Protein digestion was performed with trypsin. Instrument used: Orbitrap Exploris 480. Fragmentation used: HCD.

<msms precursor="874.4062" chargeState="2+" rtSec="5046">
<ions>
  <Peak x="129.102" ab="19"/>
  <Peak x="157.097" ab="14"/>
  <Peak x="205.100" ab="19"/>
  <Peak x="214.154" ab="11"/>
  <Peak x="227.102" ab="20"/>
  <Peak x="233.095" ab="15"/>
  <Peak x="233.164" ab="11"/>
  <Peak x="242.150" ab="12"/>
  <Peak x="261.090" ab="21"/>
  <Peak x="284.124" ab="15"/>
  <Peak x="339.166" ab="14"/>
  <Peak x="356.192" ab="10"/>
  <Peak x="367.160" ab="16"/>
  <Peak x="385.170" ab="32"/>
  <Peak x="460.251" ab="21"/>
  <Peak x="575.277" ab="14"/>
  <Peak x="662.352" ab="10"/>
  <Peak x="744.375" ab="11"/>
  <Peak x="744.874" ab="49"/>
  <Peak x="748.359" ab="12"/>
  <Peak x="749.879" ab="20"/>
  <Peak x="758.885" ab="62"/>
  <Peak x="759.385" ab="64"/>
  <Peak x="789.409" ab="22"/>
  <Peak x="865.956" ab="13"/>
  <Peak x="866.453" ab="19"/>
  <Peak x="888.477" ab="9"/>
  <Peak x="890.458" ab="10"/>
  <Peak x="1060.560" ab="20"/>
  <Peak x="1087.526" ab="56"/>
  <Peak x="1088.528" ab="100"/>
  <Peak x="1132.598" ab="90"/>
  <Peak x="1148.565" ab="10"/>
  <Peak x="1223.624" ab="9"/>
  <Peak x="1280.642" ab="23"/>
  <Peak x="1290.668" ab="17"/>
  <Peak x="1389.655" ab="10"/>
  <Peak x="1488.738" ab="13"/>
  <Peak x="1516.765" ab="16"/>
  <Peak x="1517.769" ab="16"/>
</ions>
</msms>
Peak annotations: y9 (1087.526) | y13++ (744.375) | b2 (261.090) | a2 (233.095)
Leading candidate: MEVDSVPEELDEISR
Posterior probability: 0.60
Next best: none of these (prob. 0.40)
Measured neutral mass: 1746.798 Da
Probable second peptide in the scan: TMPEGTPFVTLDGVER/2 at m/z 874.94, with y4 (460.251) | y5 (575.277) | y7 (789.409) | y8 (888.477) | y10 (1132.598) | y12 (1290.668) | y14 (1516.765)